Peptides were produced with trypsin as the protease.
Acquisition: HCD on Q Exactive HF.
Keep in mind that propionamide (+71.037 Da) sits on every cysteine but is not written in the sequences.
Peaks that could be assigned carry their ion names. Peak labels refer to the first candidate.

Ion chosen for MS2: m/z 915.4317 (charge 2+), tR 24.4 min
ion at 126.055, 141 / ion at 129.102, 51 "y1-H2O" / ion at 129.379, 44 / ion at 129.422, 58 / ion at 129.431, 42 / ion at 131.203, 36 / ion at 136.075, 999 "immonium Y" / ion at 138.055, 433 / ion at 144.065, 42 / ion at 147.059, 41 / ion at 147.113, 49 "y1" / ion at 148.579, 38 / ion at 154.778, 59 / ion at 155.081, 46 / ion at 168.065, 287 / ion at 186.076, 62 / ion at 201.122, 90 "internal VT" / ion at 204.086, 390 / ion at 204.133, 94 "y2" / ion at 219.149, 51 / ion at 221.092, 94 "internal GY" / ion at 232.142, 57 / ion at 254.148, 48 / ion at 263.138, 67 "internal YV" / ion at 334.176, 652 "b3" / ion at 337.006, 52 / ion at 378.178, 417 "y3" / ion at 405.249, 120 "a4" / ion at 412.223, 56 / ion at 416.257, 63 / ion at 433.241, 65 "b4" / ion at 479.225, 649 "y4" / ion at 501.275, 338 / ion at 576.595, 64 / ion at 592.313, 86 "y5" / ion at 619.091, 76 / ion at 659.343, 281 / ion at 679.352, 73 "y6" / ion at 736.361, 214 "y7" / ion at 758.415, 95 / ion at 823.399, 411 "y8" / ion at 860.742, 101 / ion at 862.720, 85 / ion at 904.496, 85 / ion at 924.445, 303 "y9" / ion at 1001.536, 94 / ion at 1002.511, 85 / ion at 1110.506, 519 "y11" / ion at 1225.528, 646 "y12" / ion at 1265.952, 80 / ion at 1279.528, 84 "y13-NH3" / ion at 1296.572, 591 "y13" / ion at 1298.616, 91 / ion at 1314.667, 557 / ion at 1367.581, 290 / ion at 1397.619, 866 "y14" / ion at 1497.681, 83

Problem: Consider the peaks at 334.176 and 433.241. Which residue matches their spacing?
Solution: A gap of 99.065 fits valine (V), residue mass 99.068.

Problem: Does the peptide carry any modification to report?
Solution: No modification to report.

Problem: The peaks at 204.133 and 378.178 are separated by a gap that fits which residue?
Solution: It works out to 174.045, which fits cysteine (C) with propionamide (residue mass 174.046).

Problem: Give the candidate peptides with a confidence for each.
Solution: LGYVTADGETSGSITCGK
Estimated confidence: 99%

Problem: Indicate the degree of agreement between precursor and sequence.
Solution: The calculated m/z equals 915.4329; accordingly, the error equals -1.3 ppm.

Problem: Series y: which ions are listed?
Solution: y1, y2, y3, y4, y5, y6, y7, y8, y9, y11, y12, y13 and y14.

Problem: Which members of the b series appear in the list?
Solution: b3 and b4.

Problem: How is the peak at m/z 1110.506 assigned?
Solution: Peak at m/z 1110.506, assigned y11: the last 11 residues (GETSGSITCGK), charge 1+.